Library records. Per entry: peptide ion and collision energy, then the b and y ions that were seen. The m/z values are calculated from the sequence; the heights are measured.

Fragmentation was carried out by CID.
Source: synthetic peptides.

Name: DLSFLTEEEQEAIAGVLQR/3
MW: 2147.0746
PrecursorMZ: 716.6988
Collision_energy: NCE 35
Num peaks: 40
208.634 1 y3++
229.118 38 b2
258.169 9 y4++
303.178 116 y2
316.150 28 b3
322.198 19 y6++
378.740 27 y7++
414.259 21 y8++
416.262 208 y3
463.219 31 b4
478.780 13 y9++
515.330 197 y4
542.809 44 y10++
572.352 999 y5
576.303 145 b5
607.330 42 y11++
643.389 596 y6
677.350 136 b6
736.373 40 y13++
756.473 158 y7
786.897 207 y14++
806.393 83 b7
827.510 78 y8
843.439 158 y15++
916.973 118 y16++
935.436 204 b8
956.552 37 y9
960.489 253 y17++
1017.031 18 y18++
1064.478 29 b9
1084.611 9 y10
1192.537 24 b10
1213.654 2 y11
1321.579 46 b11
1342.696 3 y12
1392.617 187 b12
1505.701 14 b13
1576.738 3 b14
1633.759 2 b15
1732.828 1 b16

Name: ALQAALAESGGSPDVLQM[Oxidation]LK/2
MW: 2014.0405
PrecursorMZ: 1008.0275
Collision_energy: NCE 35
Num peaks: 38
313.187 6 b3
384.224 21 b4
407.232 59 y3
455.261 45 b5
535.291 148 y4
552.292 12 y10++
568.345 83 b6
624.319 14 y12++
639.382 108 b7
648.375 270 y5
724.359 20 y14++
747.443 73 y6
768.425 202 b8
816.419 43 y16++
855.457 224 b9
862.470 49 y7
912.479 81 b10
915.967 55 y18++
959.523 999 y8
969.500 208 b11
972.509 50 y19++
1046.555 257 y9
1056.532 549 b12
1103.577 299 y10
1153.585 25 b13
1160.598 366 y11
1247.630 283 y12
1268.612 27 b14
1367.680 164 b15
1376.673 164 y13
1447.710 111 y14
1480.764 126 b16
1560.794 45 y15
1608.823 73 b17
1631.831 6 y16
1702.868 18 y17
1755.858 40 b18
1868.942 31 b19

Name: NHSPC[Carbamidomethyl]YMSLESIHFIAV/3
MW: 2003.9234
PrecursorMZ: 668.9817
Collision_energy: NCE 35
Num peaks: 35
189.123 459 y2
252.109 36 b2
293.671 15 y5++
302.207 78 y3
339.141 22 b3
350.213 11 y6++
380.148 64 b6++
393.729 56 y7++
445.668 410 b7++
449.276 369 y4
458.250 65 y8++
489.184 265 b8++
514.792 80 y9++
545.726 999 b9++
558.308 77 y10++
586.335 531 y5
596.225 161 b5
610.247 803 b10++
699.419 304 y6
705.360 46 y12++
710.305 408 b12++
759.288 154 b6
785.376 7 y13++
786.451 408 y7
833.902 73 y14++
877.418 87 y15++
890.328 306 b7
915.493 488 y8
977.360 100 b8
1028.578 65 y9
1090.444 66 b9
1115.609 58 y10
1219.487 17 b10
1246.650 3 y11
1419.603 31 b12